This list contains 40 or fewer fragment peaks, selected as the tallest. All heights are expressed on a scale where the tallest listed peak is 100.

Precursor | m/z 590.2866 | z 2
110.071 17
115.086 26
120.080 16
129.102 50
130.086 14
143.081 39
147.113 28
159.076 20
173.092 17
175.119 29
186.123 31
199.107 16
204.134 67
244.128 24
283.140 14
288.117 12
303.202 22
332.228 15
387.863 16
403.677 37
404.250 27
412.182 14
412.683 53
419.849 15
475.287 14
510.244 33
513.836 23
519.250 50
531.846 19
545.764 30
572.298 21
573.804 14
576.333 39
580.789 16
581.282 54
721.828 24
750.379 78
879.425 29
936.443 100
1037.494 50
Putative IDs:
- AATGEC(pam)TATVGK 90%
Modifications: propionamide on C6
Formula: C47H82N14O19S
Theoretical neutral mass: 1178.5601 Da
Error: -1.3 ppm
Bonds covered: 10 of 11
From protein: Kininogen-1 (KNG1, P01042)
Order not shown by the fragments: none
Peak identities:
a2: 115.086
y1-H2O: 129.102
y1-NH3: 130.086
b2: 143.081
y1: 147.113
internal-TG: 159.076
internal-AT: 173.092
y2-H2O: 186.123
y2: 204.134
b3: 244.128
b4-H2O: 283.140
internal-TGE: 288.117
y3: 303.202
y4: 404.250
b5-H2O: 412.182
y5: 475.287
y10-H2O^2: 510.244
y10^2: 519.250
y11-H2O^2: 545.764
y6: 576.333
parent-H2O^2: 581.282
y7: 750.379
y8: 879.425
y9: 936.443
y10: 1037.494

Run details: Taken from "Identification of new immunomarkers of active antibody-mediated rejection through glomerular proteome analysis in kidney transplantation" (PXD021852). This one is from Homo sapiens. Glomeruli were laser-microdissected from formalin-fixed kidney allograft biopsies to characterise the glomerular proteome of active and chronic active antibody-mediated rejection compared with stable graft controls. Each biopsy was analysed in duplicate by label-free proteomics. Sample conditions: material: laser-microdissected glomeruli from FFPE kidney allograft biopsy. The proteins were cleaved with trypsin. Recorded on Orbitrap Fusion Lumos.